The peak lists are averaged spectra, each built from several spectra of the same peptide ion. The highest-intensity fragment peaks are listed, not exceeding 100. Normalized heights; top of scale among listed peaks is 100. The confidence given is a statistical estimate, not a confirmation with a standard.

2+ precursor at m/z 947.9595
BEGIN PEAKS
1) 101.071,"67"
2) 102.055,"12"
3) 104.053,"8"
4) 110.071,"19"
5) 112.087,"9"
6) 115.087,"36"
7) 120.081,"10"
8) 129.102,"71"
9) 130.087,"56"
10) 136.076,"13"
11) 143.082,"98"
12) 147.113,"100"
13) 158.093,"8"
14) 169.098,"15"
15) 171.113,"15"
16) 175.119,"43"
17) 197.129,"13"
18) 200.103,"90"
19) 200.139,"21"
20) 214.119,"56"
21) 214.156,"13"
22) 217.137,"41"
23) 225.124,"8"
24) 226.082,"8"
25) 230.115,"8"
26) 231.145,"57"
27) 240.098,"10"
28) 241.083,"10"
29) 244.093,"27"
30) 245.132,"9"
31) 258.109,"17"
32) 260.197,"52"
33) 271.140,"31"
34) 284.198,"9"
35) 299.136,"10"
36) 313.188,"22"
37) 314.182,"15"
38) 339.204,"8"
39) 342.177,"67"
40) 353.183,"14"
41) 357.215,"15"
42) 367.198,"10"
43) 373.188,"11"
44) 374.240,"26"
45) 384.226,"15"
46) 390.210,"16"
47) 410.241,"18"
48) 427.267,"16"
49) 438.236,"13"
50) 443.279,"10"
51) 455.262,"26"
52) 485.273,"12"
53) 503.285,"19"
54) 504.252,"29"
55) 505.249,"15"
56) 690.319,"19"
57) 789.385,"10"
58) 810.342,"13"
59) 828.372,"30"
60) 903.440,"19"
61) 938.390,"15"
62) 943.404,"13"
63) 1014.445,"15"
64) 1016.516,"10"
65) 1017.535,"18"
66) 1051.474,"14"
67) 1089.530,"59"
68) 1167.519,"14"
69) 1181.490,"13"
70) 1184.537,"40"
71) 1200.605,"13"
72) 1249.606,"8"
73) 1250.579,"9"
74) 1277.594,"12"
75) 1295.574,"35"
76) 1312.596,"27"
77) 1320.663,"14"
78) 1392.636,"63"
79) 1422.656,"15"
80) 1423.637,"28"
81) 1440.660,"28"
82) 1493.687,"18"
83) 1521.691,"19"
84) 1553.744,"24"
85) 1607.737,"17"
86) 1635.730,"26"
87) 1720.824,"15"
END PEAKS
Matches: {"AAAQLQQGLADTSDENLK, carrying a sodium ion in place of a proton (+21.982 Da) at an undetermined site": "99%"}
Fragment annotation:
147.113: y1
143.082: b2
200.103: int. AQ
129.102: y1-18
101.071: imm Q
342.177: b4
1392.636: b14
1089.530: b11
214.119: b3
130.087: y1-17
260.197: y2
1184.537: y11
115.087: a2
1295.574: y12-17
271.140: int. AAQ
1440.660: y13
1423.637: y13-17
244.093: int. EN
1312.596: y12
1635.730: b16
374.240: y3
455.262: b5
1553.744: y14
313.188: int. AQL
903.440: y17-18^2
1521.691: b15
503.285: y4
1493.687: a15
1607.737: a16
427.267: a5
171.113: int. GL
1422.656: y13-18
314.182: a4
1014.445: y9
357.215: y3-17
384.226: int. AAQL
1167.519: y11-17
438.236: b5-17
943.404: y8
102.055: imm E
485.273: y4-18
226.082: int. EN-18

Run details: The sample analysed here came from Escherichia coli. Fragment ions were generated by HCD.